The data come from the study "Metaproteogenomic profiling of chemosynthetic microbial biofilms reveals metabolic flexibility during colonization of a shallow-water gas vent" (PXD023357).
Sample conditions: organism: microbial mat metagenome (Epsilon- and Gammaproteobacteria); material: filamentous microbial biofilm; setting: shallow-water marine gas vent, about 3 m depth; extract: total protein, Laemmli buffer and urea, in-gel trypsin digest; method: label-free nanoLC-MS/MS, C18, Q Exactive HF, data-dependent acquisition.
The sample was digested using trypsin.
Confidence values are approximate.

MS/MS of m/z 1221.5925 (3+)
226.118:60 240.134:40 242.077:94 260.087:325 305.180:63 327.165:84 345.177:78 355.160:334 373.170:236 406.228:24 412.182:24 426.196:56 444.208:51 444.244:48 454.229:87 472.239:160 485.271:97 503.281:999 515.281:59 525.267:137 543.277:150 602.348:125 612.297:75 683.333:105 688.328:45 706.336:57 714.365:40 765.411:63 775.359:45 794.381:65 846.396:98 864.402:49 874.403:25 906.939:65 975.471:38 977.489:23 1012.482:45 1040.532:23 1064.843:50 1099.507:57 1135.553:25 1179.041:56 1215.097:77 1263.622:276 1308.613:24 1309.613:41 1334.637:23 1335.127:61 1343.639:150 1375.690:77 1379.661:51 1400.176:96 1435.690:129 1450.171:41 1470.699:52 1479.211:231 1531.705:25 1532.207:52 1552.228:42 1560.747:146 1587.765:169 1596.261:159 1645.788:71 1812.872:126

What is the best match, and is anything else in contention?
- DGSIVAYSAIC(+57.02)PHQLTHPQPDTSFFQYVPTGTK - 0.99

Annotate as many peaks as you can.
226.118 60 internal-PQ
240.134 40 ?
242.077 94 b3-H2O
260.087 325 b3
305.180 63 y3
327.165 84 ?
345.177 78 a4
355.160 334 b4-H2O
373.170 236 b4
406.228 24 y4
412.182 24 ?
426.196 56 ?
444.208 51 ?
444.244 48 a5
454.229 87 b5-H2O
472.239 160 b5
485.271 97 y5-H2O
503.281 999 y5
515.281 59 a6
525.267 137 b6-H2O
543.277 150 b6
602.348 125 y6
612.297 75 ?
683.333 105 ?
688.328 45 b7-H2O
706.336 57 b7
714.365 40 internal-PHQLTH
765.411 63 y7
775.359 45 b8-H2O
794.381 65 y14^2+
846.396 98 b9-H2O
864.402 49 b9
874.403 25 ?
906.939 65 y16^2+
975.471 38 y17^2+
977.489 23 b10
1012.482 45 ?
1040.532 23 y9
1064.843 50 ?
1099.507 57 ?
1135.553 25 ?
1179.041 56 ?
1215.097 77 y21^2+
1263.622 276 y22^2+
1308.613 24 ?
1309.613 41 ?
1334.637 23 y23-H2O^2+
1335.127 61 y23-NH3^2+
1343.639 150 y23^2+
1375.690 77 y12
1379.661 51 ?
1400.176 96 y24^2+
1435.690 129 y25^2+
1450.171 41 ?
1470.699 52 y26-NH3^2+
1479.211 231 y26^2+
1531.705 25 ?
1532.207 52 ?
1552.228 42 y27-NH3^2+
1560.747 146 y27^2+
1587.765 169 y14
1596.261 159 y28^2+
1645.788 71 y29^2+
1812.872 126 y16

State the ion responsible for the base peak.
That's y5 at m/z 503.281, in other words the last 5 residues (PTGTK), charge 1+.

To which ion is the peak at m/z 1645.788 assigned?
What appears at m/z 1645.788 is y29^2+, namely the last 29 residues (VAYSAICPHQLTHPQPDTSFFQYVPTGTK), charge 2+.

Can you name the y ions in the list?
y3, y4, y5, y6, y7, y9, y12, y14, y16, y17, y21, y22, y23, y24, y25, y26, y27, y28 and y29.

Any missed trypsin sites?
Count: 0.